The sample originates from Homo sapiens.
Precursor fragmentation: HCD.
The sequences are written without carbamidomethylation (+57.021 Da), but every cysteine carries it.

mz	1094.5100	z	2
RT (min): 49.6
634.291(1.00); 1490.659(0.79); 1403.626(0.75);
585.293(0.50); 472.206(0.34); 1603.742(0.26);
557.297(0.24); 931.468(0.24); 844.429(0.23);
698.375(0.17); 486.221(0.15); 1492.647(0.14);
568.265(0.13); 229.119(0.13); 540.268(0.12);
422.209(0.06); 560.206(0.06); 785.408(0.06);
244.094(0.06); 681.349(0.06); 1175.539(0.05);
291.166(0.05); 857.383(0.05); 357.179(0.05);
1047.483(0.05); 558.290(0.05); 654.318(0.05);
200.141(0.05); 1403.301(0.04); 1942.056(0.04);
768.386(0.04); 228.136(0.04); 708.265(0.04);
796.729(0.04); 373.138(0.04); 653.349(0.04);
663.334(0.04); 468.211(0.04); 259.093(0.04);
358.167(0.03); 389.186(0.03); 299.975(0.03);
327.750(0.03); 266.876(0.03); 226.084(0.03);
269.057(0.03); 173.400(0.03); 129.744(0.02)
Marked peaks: 200.141 is internal-NI-28, 226.084 is internal-EN-18, 228.136 is internal-NI, 229.119 is b2, 244.094 is internal-EN, 259.093 is internal-EE, 291.166 is y3, 357.179 is internal-ENI, 358.167 is b3, 373.138 is internal-EEN, 422.209 is y4, 472.206 is b4, 486.221 is internal-EENI, 557.297 is a5, 560.206 is internal-PMEDS, 568.265 is b5-17, 585.293 is b5, 634.291 is y6, 681.349 is b6-17, 698.375 is b6, 768.386 is b7-17, 785.408 is b7, 844.429 is y8, 931.468 is y9, 1175.539 is y11, 1403.626 is y13, 1490.659 is y14, 1603.742 is y15
Top candidate: VEENIISPMEDSPIPDMSGK
Confidence: almost certain
Other possibilities: nothing close
Mods: none
Molecular formula: C92H150N22O35S2
Calculated mass: 2187.0075 Da
Bonds covered: 12 of 19
From protein: Transcriptional adapter 3 (TADA3, O75528)
Organism: Homo sapiens
Precursor neutral mass: 2187.005 Da
Order not shown by the fragments: V1-E2, P8-M9, E10-D11, P13-I14, P15-D16, S18-K20